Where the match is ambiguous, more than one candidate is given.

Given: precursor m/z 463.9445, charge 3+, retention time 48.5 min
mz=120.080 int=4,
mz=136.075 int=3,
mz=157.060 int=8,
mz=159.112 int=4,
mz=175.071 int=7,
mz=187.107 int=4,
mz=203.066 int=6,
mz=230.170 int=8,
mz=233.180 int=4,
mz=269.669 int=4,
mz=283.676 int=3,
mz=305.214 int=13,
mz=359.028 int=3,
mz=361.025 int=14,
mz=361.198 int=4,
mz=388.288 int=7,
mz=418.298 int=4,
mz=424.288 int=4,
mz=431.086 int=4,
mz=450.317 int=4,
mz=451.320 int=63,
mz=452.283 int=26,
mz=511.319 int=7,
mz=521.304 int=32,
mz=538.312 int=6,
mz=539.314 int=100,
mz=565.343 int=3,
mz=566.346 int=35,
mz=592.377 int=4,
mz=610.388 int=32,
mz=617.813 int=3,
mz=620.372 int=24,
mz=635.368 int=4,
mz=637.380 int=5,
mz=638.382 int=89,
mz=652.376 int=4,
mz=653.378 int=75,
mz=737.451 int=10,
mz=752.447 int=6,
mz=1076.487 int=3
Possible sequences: {"[+304.2071]-FSVVSDK[+304.2071]": "very strong, 99%"}
Chemical formula: C51[13C]14H106N10[15N]4O18 | Calculated monoisotopic mass: 1388.8161 Da | Precursor error: -3.2 ppm | Bonds covered: 6 of 6 | Taxon: Homo sapiens | Measured neutral mass: 1388.812 Da | Residues whose order the peaks leave open: none
Interpreted peaks:
mz=120.080 int=4 immonium F,
mz=136.075 int=3 none,
mz=157.060 int=8 none,
mz=159.112 int=4 int. SV-CO,
mz=175.071 int=7 int. SD-CO,
mz=187.107 int=4 int. SV,
mz=203.066 int=6 int. SD,
mz=230.170 int=8 none,
mz=233.180 int=4 none,
mz=269.669 int=4 none,
mz=283.676 int=3 y2 2+,
mz=305.214 int=13 whole tag,
mz=359.028 int=3 none,
mz=361.025 int=14 none,
mz=361.198 int=4 none,
mz=388.288 int=7 none,
mz=418.298 int=4 none,
mz=424.288 int=4 a1,
mz=431.086 int=4 none,
mz=450.317 int=4 none,
mz=451.320 int=63 y1,
mz=452.283 int=26 b1,
mz=511.319 int=7 a2,
mz=521.304 int=32 b2-H2O,
mz=538.312 int=6 none,
mz=539.314 int=100 b2,
mz=565.343 int=3 none,
mz=566.346 int=35 y2,
mz=592.377 int=4 none,
mz=610.388 int=32 a3,
mz=617.813 int=3 none,
mz=620.372 int=24 b3-H2O,
mz=635.368 int=4 y3-H2O,
mz=637.380 int=5 none,
mz=638.382 int=89 b3,
mz=652.376 int=4 none,
mz=653.378 int=75 y3,
mz=737.451 int=10 b4,
mz=752.447 int=6 y4,
mz=1076.487 int=3 none

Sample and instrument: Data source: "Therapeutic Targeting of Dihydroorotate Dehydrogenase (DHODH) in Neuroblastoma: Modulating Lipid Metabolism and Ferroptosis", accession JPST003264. Biological source: Homo sapiens. The protease here was trypsin. Spectra were recorded on Orbitrap Fusion Lumos using HCD fragmentation.